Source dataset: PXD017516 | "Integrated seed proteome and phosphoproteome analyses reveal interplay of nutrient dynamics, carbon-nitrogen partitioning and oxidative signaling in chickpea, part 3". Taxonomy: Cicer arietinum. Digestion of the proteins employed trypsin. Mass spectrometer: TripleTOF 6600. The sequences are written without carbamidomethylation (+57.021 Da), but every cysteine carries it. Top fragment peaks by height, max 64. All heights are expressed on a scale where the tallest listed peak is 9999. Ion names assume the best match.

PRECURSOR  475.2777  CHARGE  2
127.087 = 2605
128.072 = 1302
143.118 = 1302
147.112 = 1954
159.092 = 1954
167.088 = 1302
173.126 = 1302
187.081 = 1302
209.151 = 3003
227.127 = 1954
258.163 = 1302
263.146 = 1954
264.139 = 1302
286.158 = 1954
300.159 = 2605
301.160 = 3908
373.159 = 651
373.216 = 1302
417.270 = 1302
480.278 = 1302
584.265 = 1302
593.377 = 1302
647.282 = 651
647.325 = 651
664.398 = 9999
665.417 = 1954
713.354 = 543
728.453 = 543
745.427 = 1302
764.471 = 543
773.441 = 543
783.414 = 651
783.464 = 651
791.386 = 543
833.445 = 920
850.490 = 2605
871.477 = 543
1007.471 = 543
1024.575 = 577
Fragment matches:
147.112  y1
480.278  y4
593.377  y5
664.398  y6
850.490  y7
286.158  b2
833.445  y7-NH3
258.163  a2
159.092  immonium W
Putative peptide: VWAIGYLK
Confidence: 98%
Calculated mass: 948.5433 Da
Precursor mass error: -2.6 ppm
Bond coverage: 5 of 7
Precursor neutral mass: 948.541 Da